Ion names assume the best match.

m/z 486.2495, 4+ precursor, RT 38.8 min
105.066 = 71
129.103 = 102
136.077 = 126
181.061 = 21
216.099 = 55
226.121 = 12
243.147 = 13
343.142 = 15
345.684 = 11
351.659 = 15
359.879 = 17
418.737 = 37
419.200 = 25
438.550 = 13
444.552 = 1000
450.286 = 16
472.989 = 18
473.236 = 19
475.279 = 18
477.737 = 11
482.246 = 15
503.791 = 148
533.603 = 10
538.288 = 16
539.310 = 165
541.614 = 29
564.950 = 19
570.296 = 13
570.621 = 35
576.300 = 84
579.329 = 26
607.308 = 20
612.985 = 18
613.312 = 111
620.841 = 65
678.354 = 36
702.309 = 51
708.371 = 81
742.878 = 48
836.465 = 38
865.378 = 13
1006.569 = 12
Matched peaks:
* 450.286 = y_3
* 579.329 = y_4
* 708.371 = y_5
* 836.465 = y_6
* 418.737 = y_6 2+
* 475.279 = y_7 2+
* 1006.569 = y_8
* 503.791 = y_8 2+
* 539.310 = y_9 2+
* 359.879 = y_9 3+
* 620.841 = y_10 2+
* 678.354 = y_11 2+
* 742.878 = y_12 2+
* 538.288 = y_13 3+
* 576.300 = y_14 3+
* 216.099 = b_2
* 702.309 = b_6
* 351.659 = b_6 2+
* 865.378 = b_7
* 129.103 = y_1-H2O
* 345.684 = y_5-H2O 2+
* 343.142 = b_6-NH3 2+
* 243.147 = internal NK
* 136.077 = Y immonium
Top candidate: SQNKEDYAGLKEEFRK
ID confidence: confident
Lower-ranked matches: none
Mods: none; Calculated mass: 1940.9592 Da; Precursor error: +5.0 ppm; Bonds covered: 12 of 15; Taxon: Homo sapiens; Residues the ladder does not order: S1-Q2, F14-K16

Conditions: Species of origin: Homo sapiens. The proteins underwent trypsin digestion. The data were collected using HCD fragmentation.